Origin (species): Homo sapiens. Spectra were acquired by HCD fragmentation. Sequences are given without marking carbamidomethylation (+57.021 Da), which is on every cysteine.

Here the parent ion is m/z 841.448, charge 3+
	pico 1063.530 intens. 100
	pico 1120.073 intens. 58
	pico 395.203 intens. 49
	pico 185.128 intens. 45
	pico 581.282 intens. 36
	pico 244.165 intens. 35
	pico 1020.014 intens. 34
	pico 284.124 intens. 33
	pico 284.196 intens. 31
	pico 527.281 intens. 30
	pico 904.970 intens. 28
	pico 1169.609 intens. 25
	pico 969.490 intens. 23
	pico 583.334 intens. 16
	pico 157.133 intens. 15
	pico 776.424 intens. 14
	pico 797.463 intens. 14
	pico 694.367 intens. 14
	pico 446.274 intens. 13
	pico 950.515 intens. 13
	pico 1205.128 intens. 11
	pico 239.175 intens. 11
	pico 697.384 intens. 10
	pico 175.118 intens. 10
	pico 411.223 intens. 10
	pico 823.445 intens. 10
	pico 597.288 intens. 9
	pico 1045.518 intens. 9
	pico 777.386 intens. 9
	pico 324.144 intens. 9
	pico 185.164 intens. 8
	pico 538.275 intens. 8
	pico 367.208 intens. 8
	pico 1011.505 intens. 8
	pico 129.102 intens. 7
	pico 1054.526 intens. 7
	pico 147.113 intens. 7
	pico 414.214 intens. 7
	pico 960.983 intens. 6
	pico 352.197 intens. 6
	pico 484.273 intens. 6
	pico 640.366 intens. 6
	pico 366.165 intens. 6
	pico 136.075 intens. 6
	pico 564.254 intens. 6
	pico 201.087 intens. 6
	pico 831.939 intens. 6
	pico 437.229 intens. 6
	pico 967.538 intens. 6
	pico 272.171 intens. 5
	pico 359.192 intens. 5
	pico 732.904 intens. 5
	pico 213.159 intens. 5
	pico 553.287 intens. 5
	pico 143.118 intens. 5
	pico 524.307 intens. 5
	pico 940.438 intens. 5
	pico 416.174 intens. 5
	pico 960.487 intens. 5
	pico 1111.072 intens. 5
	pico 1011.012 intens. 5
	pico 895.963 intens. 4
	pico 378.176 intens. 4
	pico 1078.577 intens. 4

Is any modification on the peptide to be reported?
No modification to report.

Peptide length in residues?
The peptide is 24 residues long.

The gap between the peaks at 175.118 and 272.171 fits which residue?
With a residue mass of 97.053, proline (P) matches the gap of 97.053.

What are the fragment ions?
175.118: y_1 +R, 272.171: y_2 +P, 967.538: y_9, 484.273: y_9^2, 697.384: y_13^2, 732.904: y_14^2 +A, 776.424: y_15^2 +S, 904.970: y_17^2 +EQ, 969.490: y_18^2 +E, 1020.014: y_19^2 +T, 1063.530: y_20^2 +S, 1120.073: y_21^2 +L, 1169.609: y_22^2 +V, 1205.128: y_23^2 +A, 185.128: b_2 +IA, 284.196: b_3 +V, 950.515: y_9-NH3, 1078.577: y_10-NH3, 831.939: y_16-NH3^2, 895.963: y_17-H2O^2, 960.487: y_18-H2O^2, 960.983: y_18-NH3^2, 1011.012: y_19-H2O^2, 1011.505: y_19-NH3^2, 1054.526: y_20-H2O^2, 1111.072: y_21-H2O^2, 157.133: a_2, 185.164: internal VL-CO, 213.159: internal VL, 416.174: internal EQSA

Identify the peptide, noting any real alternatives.
IAVLSTEEQSAGLQQPSGIGQRPR
How sure: 99%
Close rivals: none found

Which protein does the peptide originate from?
3'-5' RNA helicase YTHDC2 (YTHDC2, Q9H6S0), residues 1157 to 1180.

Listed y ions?
y1, y2, y9, y13, y14, y15, y17, y18, y19, y20, y21, y22 and y23.

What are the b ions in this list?
b2 and b3.

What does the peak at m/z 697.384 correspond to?
The signal at m/z 697.384 is annotated y_13^2: the last 13 residues (GLQQPSGIGQRPR), charge 2+.